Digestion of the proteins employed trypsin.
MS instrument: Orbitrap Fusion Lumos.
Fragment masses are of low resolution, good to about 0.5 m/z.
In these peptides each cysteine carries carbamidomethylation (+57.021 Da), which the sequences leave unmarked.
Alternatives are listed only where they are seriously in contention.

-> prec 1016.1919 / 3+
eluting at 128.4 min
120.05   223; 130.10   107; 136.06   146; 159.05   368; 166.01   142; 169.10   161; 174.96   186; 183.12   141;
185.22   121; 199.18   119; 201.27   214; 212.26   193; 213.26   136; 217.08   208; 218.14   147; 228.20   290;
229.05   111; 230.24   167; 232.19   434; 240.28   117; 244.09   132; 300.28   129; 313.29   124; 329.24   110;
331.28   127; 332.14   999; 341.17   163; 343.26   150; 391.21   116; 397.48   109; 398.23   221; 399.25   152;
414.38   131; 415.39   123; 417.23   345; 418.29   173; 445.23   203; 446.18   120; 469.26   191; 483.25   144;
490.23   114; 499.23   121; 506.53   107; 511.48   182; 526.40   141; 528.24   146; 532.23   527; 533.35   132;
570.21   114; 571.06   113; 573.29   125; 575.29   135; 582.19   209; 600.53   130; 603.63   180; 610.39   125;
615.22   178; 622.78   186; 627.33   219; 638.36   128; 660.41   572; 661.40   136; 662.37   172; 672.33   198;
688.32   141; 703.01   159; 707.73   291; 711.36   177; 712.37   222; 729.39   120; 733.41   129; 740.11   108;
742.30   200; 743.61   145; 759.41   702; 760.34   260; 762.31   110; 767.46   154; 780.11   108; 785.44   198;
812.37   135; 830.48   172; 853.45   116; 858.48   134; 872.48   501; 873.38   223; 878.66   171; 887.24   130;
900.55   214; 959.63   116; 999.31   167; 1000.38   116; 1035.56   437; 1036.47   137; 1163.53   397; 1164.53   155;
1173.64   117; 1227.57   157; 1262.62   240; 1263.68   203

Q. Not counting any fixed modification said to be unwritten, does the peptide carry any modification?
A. Negative.

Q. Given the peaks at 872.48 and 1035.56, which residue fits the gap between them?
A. Difference 163.08, in line with tyrosine (Y) (residue mass 163.06).

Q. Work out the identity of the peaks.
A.
232.19  y2
331.28  y3
532.23  y5
660.41  y6
759.41  y7
872.48  y8
1035.56  y9
1163.53  y10
1262.62  y11
887.24  y15++
217.08  b2
332.14  b3
445.23  b4
785.44  b8
743.61  b14++
417.23  a4
120.05  imm F
136.06  imm Y
159.05  imm W
533.35  y5 13C
661.40  y6 13C
760.34  y7 13C
873.38  y8 13C
1036.47  y9 13C
1164.53  y10 13C
1263.68  y11 13C

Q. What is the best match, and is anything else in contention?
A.
1) SEDIPAATQLFTPNWIVQYLVQNSVGR, 99%

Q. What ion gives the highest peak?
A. m/z 332.14 corresponds to b3, i.e. the first 3 residues (SED), charge 1+.

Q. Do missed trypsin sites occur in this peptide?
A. It has none.

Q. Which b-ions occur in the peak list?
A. b2, b3, b4, b8 and b14.